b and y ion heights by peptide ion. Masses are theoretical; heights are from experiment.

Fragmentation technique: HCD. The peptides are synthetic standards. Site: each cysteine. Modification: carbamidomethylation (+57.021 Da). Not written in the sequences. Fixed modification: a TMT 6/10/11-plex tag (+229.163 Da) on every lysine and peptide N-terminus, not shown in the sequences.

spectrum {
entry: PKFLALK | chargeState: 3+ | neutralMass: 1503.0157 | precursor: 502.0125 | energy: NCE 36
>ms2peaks
[327.223, 1] "b1+"
[342.744, 51] "b2++"
[376.276, 67] "y1+"
[416.278, 90] "b3++"
[472.820, 100] "b4++"
[489.360, 56] "y2+"
[508.339, 68] "b5++"
[560.397, 92] "y3+"
[564.881, 28] "b6++"
[589.407, 12] "y6++"
[684.481, 4] "b2+"
[820.549, 26] "y5+"
[831.549, 6] "b3+"
[944.633, 8] "b4+"
[1015.670, 11] "b5+"
[1128.755, 5] "b6+"
[1177.807, 2] "y6+"
}

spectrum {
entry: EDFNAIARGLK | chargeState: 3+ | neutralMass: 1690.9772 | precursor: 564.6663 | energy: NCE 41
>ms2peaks
[245.184, 2] "y2++"
[351.745, 6] "y4++"
[359.213, 30] "b1+"
[376.276, 95] "y1+"
[387.263, 10] "y5++"
[443.805, 5] "y6++"
[474.240, 100] "b2+"
[479.324, 7] "y7++"
[489.360, 24] "y2+"
[536.345, 8] "y8++"
[546.381, 88] "y3+"
[573.809, 14] "b8++"
[602.320, 6] "b9++"
[609.880, 78] "y9++"
[621.308, 36] "b3+"
[658.862, 8] "b10++"
[667.393, 26] "y10++"
[702.482, 3] "y4+"
[735.351, 80] "b4+"
[773.519, 5] "y5+"
[806.388, 84] "b5+"
[886.604, 3] "y6+"
[919.472, 11] "b6+"
[990.509, 6] "b7+"
}

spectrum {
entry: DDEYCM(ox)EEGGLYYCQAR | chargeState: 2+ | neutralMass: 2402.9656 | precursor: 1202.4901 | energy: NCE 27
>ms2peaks
[175.119, 22] "y1+"
[246.156, 9] "y2+"
[345.197, 50] "b1+"
[374.215, 9] "y3+"
[460.224, 100] "b2+"
[534.245, 20] "y4+"
[589.267, 44] "b3+"
[697.309, 25] "y5+"
[752.330, 33] "b4+"
[860.372, 20] "y6+"
[912.361, 20] "b5+"
[973.456, 6] "y7+"
[1030.477, 9] "y8+"
[1059.396, 7] "b6+"
[1087.499, 51] "y9+"
[1188.439, 14] "b7+"
[1216.542, 20] "y10+"
[1317.481, 17] "b8+"
[1345.584, 8] "y11+"
[1374.503, 3] "b9+"
[1431.524, 3] "b10+"
[1492.620, 3] "y12+"
[1544.608, 7] "b11+"
[1652.650, 4] "y13+"
[1707.672, 3] "b12+"
[1815.714, 3] "y14+"
[1944.756, 3] "y15+"
}

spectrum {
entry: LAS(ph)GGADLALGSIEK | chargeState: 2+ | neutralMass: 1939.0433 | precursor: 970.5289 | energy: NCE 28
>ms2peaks
[343.254, 65] "b1+"
[376.276, 100] "y1+"
[414.291, 53] "b2+"
[505.318, 46] "y2+"
[581.290, 8] "b3+"
[618.402, 19] "y3+"
[638.311, 5] "b4+"
[695.333, 8] "b5+"
[705.434, 20] "y4+"
[762.456, 72] "y5+"
[766.370, 14] "b6+"
[875.540, 47] "y6+"
[881.397, 58] "b7+"
[946.577, 33] "y7+"
[994.481, 12] "b8+"
[1059.661, 89] "y8+"
[1065.518, 22] "b9+"
[1174.688, 21] "y9+"
[1178.602, 14] "b10+"
[1235.623, 8] "b11+"
[1245.725, 9] "y10+"
[1302.747, 10] "y11+"
[1359.768, 52] "y12+"
[1526.766, 6] "y13+"
}

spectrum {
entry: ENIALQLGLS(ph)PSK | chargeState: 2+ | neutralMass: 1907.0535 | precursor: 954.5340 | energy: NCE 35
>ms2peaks
[359.213, 29] "b1+"
[376.276, 47] "y1+"
[463.308, 10] "y2+"
[473.256, 46] "b2+"
[560.361, 100] "y3+"
[586.340, 48] "b3+"
[657.377, 79] "b4+"
[770.461, 60] "b5+"
[898.520, 64] "b6+"
[1011.604, 27] "b7+"
[1068.625, 17] "b8+"
[1181.709, 10] "b9+"
}

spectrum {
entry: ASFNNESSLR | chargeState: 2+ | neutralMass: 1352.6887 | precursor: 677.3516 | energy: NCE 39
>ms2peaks
[175.119, 100] "y1+"
[288.203, 11] "y2+"
[301.207, 45] "b1+"
[375.235, 8] "y3+"
[388.239, 30] "b2+"
[462.267, 40] "y4+"
[535.308, 13] "b3+"
[591.310, 4] "y5+"
[649.351, 20] "b4+"
[705.353, 4] "y6+"
[763.394, 16] "b5+"
[819.396, 6] "y7+"
[892.436, 14] "b6+"
[966.464, 6] "y8+"
[979.468, 8] "b7+"
[1053.496, 16] "y9+"
[1066.500, 9] "b8+"
[1179.584, 8] "b9+"
}